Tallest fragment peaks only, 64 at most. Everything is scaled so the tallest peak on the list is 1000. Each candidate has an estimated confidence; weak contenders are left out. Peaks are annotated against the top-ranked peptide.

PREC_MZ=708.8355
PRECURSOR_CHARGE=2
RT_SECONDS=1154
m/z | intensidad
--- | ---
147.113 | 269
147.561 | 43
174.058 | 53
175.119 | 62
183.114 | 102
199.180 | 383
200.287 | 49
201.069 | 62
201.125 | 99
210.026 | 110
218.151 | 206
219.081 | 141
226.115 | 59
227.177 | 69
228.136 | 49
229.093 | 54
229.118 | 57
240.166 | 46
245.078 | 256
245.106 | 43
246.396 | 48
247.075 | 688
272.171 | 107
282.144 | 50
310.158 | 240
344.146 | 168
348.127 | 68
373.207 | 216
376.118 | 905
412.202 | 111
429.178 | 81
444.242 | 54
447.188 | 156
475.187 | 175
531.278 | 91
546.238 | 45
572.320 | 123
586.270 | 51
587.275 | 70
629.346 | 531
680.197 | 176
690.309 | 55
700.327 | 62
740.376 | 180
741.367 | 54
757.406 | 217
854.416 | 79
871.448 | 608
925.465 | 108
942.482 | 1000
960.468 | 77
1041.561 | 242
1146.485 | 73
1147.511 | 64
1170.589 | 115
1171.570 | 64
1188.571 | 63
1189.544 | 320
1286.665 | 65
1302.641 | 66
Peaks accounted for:
* 147.11 = y1 +K
* 218.15 = y2 +A
* 572.32 = y3 +K(bio)
* 629.35 = y4 +G
* 757.41 = y5 +Q
* 871.45 = y6 +N
* 942.48 = y7 +A
* 1041.56 = y8 +V
* 1170.59 = y9 +E
* 247.08 = b2 +MD
* 376.12 = b3 +E
* 475.19 = b4 +V
* 201.13 = y2-NH3
* 740.38 = y5-NH3
* 854.42 = y6-NH3
* 925.47 = y7-NH3
* 219.08 = a2
* 348.13 = a3
* 700.33 = precursor-NH3²⁺
* 229.12 = internal-EV
* 245.08 = internal-DE
* 344.15 = internal-DEV
* 412.20 = internal-GK(bio)
Top hit: MDEVANQGK(bio)AK
Certainty: 0.90
Modifications: biotinylation on K9
Precursor error: +1.9 ppm
Explained intensity: 65%
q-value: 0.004
Measured neutral mass: 1415.656 Da
Order not fixed by the main ion series: M1-D2

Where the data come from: The sample: organism: Plasmodium falciparum; strain: NF54; extract: streptavidin pull-down of biotinylated proteins; method: nanoLC-MS/MS Orbitrap Exploris 480 DDA positive mode. The proteins had been digested by trypsin. Ions fragmented via HCD.